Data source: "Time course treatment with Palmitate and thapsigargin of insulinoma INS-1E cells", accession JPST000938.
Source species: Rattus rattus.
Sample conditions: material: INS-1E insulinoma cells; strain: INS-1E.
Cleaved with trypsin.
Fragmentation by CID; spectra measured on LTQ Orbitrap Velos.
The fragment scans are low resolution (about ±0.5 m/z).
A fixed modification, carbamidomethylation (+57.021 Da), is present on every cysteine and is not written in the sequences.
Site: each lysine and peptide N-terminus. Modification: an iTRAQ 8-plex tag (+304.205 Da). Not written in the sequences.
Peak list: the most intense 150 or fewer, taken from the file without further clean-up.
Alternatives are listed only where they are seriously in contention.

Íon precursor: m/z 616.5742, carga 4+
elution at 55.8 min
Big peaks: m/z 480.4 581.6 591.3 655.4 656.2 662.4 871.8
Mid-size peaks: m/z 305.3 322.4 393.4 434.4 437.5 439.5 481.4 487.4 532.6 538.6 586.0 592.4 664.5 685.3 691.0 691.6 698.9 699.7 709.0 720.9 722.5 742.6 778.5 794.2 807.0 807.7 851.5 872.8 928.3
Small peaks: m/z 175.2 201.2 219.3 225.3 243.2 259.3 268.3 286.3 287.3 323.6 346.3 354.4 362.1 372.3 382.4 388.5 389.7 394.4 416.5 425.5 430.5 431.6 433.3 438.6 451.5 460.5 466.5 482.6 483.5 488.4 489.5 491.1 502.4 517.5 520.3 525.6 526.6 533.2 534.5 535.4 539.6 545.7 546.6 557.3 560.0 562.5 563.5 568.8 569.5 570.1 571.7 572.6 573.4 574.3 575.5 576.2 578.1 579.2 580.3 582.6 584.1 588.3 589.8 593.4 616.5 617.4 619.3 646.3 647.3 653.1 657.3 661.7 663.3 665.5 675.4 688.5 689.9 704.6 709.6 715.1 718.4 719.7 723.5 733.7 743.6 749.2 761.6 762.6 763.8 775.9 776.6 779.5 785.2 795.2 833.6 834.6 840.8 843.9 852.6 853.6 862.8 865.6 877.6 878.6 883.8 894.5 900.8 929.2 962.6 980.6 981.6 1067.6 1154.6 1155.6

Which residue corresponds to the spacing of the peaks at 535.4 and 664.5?
A residue mass of 129.0, that of glutamate (E), matches the observed gap of 129.1.

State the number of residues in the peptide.
The peptide is 16 residues long.

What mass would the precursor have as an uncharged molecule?
2462.268 Da; that is (m/z − 1.00728) times 4.

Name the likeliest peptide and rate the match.
ETENVKSSEEIESAFR (99%)

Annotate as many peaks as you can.
175.2,y1
305.3,y5++ or y2-NH3
322.4,y2
393.4,y3
394.4,y3 13C
434.4,b1
439.5,b5++
480.4,y4
481.4,y4 13C
535.4,b2
655.4,b6++
664.5,b3
665.5,b3 13C
698.9,b7++
722.5,y6
723.5,y6 13C
742.6,b8++
778.5,b4
779.5,b4 13C
794.2,y11++
807.0,b9++
851.5,y7
852.6,y7 13C
871.8,b10++
877.6,b5
878.6,b5 13C
928.3,b11++
980.6,y8
981.6,y8 13C
1067.6,y9
1154.6,y10
1155.6,y10 13C

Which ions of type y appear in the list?
y1, y2, y3, y4, y6, y7, y8, y9, y10 and y11.

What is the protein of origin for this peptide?
Spectrin alpha chain, non-erythrocytic 1 (Sptan1, P16086, Rattus norvegicus), residues 2399 to 2414; the same sequence is also encoded elsewhere (other genes: 1).

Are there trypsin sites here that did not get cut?
Missed after K6; count 1.